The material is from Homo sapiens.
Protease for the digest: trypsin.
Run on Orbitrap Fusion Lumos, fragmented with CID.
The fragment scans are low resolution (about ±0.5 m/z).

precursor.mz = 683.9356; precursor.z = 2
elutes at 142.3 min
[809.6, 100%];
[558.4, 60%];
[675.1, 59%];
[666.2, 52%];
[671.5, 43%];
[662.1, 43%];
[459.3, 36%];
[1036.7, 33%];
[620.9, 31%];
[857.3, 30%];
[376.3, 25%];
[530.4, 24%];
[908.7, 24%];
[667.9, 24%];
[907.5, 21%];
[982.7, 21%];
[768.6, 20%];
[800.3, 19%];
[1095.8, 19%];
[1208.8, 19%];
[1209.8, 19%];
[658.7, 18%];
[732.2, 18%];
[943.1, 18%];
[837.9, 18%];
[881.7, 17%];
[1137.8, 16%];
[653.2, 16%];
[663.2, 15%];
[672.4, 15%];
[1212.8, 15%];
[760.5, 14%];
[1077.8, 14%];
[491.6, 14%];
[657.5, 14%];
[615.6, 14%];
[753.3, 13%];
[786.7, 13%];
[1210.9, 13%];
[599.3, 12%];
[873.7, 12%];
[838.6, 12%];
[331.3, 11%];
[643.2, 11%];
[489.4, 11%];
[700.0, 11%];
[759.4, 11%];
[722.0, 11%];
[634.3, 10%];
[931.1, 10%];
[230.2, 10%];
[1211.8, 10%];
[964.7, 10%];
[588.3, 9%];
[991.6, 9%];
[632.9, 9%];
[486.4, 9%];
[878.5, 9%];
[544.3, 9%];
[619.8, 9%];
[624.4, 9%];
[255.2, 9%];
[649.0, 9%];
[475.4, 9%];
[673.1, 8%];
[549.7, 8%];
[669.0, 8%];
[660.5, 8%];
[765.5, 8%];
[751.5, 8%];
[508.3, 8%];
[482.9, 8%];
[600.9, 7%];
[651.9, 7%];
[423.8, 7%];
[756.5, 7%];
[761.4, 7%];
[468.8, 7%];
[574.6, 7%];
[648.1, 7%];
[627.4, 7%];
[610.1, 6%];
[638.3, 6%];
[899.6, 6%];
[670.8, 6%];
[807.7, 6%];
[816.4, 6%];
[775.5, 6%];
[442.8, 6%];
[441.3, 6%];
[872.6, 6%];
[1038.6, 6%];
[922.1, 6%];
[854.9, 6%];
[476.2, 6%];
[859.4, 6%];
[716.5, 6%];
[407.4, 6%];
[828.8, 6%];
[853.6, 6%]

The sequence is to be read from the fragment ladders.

Neutral mass 1365.857 Da (precursor m/z 683.9356, 2+).

We read the y series from the C-terminus, starting from water plus a proton (19.018):
y 486.4: +467.4 = unidentified residues
y 809.6: +323.2 = a gap that may be C(+57.02) + Y, or H + W (this step gives no order)
y 908.7: +99.1 = V
y 1036.7: +128.0 = Q
Gap from the last y ion to MH+: 330.2 = T with the terminal +229.16

b ladder, read from the N-terminal end, beginning with a proton (1.007):
b1 331.3: +330.3 = T with the terminal +229.16
b2 459.3: +128.0 = Q
b3 558.4: +99.1 = V
b5 768.6: +210.2 = a gap that may be L/I + P (this step gives no order)
b6 881.7: +113.1 = L/I
b7 982.7: +101.0 = T
b8 1095.8: +113.1 = L/I
Between the last b ion and the whole peptide (MH+ - H2O): 253.1 = a gap that may be P + R (this step gives no order)

Partial sequence: [TMT6plex]-TQV<210.2>LTL<253.1>. L is written for L/I.

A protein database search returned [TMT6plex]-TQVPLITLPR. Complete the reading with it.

PL weighs 210.137, for the gap of 210.2.
PR weighs 253.154, for the gap of 253.1.
Calculated mass 1365.855 Da; observed 1365.857 Da.

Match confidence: near certain
Interpreted peaks: 809.6 = y7+, 558.4 = b3+, 675.1 = precursor-H2O++, 459.3 = b2+, 1036.7 = y9+, 530.4 = a3+, 908.7 = y8+, 982.7 = b7+, 768.6 = b5+, 1095.8 = b8+, 881.7 = b6+, 1077.8 = b8-H2O+, 331.3 = b1+, 964.7 = b7-H2O+, 486.4 = y4+, 255.2 = y2-NH3+, 751.5 = b5-NH3+, 627.4 = a4+, 638.3 = b4-NH3+, 441.3 = b2-H2O+, 853.6 = a6+